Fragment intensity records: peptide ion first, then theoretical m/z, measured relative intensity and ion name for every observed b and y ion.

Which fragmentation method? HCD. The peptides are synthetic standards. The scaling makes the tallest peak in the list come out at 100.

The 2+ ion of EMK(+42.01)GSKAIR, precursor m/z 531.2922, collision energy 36
175.119/24 y1
288.203/8 y2
316.198/2 y6^2
359.240/17 y3
401.251/44 y7^2
431.196/8 b3
466.771/17 y8^2
487.335/10 y4
574.367/15 y5
631.389/100 y6
801.494/41 y7
887.466/2 b8

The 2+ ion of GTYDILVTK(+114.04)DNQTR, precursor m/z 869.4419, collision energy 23
159.076/1 b2
175.119/4 y1
276.167/7 y2
404.225/3 y3
437.167/21 b4
518.268/11 y4
550.251/28 b5
594.820/5 y9^2
633.295/27 y5
651.362/8 y10^2
663.335/29 b6
708.876/9 y11^2
762.403/31 b7
790.407/11 y12^2
840.931/5 y13^2
863.451/10 b8
875.433/29 y6
976.481/100 y7
1075.549/70 y8
1105.589/9 b9
1188.633/54 y9
1220.616/6 b10
1301.717/7 y10
1334.659/2 b11
1416.744/3 y11
1462.717/3 b12
1563.765/2 b13

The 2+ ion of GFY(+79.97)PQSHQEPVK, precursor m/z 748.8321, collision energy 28
147.113/9 y1
205.097/15 b2
343.234/21 y3
448.127/74 b3
472.277/3 y4
476.746/1 y8^2
525.272/32 y9^2
577.719/1 b9^2
600.335/5 y5
626.245/1 b10^2
646.787/40 y10^2
673.238/3 b5
675.779/3 b11^2
720.321/2 y11^2
737.394/10 y6
824.426/16 y7
897.329/2 b7
952.485/4 y8
1025.388/5 b8
1049.537/100 y9
1154.430/18 b9
1292.567/5 y10
1350.551/7 b11

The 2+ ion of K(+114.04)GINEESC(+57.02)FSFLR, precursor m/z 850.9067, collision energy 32
175.119/21 y1
288.203/10 y2
300.167/22 b2
413.251/54 b3
435.271/12 y3
522.303/13 y4
527.294/9 b4
669.372/13 y5
785.379/9 b6
829.403/18 y6
916.435/60 y7
1045.477/50 y8
1174.520/48 y9
1288.563/100 y10
1401.647/32 y11
1458.668/44 y12

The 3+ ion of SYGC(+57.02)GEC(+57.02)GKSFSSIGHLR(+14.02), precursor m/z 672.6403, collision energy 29
189.135/4 y1
220.142/2 y3^2
251.103/14 b2
302.219/2 y2
308.124/5 b3
348.711/1 y6^2
392.227/1 y7^2
439.278/3 y3
496.299/20 y4
509.277/3 y9^2
573.325/1 y10^2
601.836/4 y11^2
609.383/6 y5
681.851/14 y12^2
696.415/8 y6
746.372/5 y13^2
774.883/29 y14^2
783.447/12 y7
854.898/14 y15^2
883.409/100 y16^2
930.516/5 y8
1017.548/10 y9

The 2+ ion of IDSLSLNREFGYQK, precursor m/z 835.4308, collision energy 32
147.113/35 y1
229.118/47 b2
275.171/26 y2
316.150/59 b3
438.235/9 y3
495.256/29 y4
516.266/6 b5
577.801/3 y9^2
621.317/21 y10^2
642.325/21 y5
677.859/15 y11^2
721.375/100 y12^2
771.367/6 y6
778.889/41 y13^2
899.495/9 b8
927.468/12 y7
1028.537/21 b9
1041.511/32 y8
1154.595/26 y9
1175.605/24 b10
1232.627/38 b11
1241.627/65 y10
1354.711/12 y11
1395.690/56 b12
1441.743/18 y12
1523.749/29 b13
1556.770/12 y13

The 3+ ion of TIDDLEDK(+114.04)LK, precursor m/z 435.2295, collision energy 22
147.113/14 y1
215.139/43 b2
251.671/2 y3^2
260.197/20 y2
309.184/7 y4^2
330.166/6 b3
373.706/3 y5^2
430.248/22 y6^2
445.193/33 b4
487.761/7 y7^2
502.335/19 y3
522.746/2 b8^2
545.275/100 y8^2
558.277/18 b5
601.817/14 y9^2
617.362/72 y4
687.320/3 b6
746.404/37 y5
859.488/10 y6
974.515/2 y7
1044.484/1 b8
1089.542/1 y8

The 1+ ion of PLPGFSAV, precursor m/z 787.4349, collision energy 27
189.123/2 y2
211.144/4 b2
512.287/5 b5
577.298/100 y6
599.319/4 b6
670.356/6 b7
690.382/5 y7